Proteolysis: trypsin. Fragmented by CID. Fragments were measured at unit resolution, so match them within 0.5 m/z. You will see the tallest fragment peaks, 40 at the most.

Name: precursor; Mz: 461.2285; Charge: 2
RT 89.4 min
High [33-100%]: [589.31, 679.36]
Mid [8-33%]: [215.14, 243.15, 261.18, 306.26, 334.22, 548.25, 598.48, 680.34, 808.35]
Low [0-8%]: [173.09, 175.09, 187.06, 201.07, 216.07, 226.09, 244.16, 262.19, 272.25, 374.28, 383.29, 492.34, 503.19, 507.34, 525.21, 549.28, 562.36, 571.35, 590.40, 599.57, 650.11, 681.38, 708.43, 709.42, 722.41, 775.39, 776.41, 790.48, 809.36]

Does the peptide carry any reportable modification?
Negative.

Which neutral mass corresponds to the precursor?
From (m/z − 1.00728) × 2 we get 920.442 Da.

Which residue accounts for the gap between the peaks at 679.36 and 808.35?
The two peaks differ by 128.99; this matches glutamate (E), residue mass 129.04.

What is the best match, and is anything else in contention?
IEMEFPR
ID confidence: 0.99

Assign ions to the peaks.
175.09  y1+
215.14  a2+
243.15  b2+
272.25  y2+
374.28  b3+
503.19  b4+
548.25  y4+
549.28  y4+ iso1
679.36  y5+
680.34  y5+ iso1
808.35  y6+
809.36  y6+ iso1

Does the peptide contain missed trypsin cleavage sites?
Zero missed sites.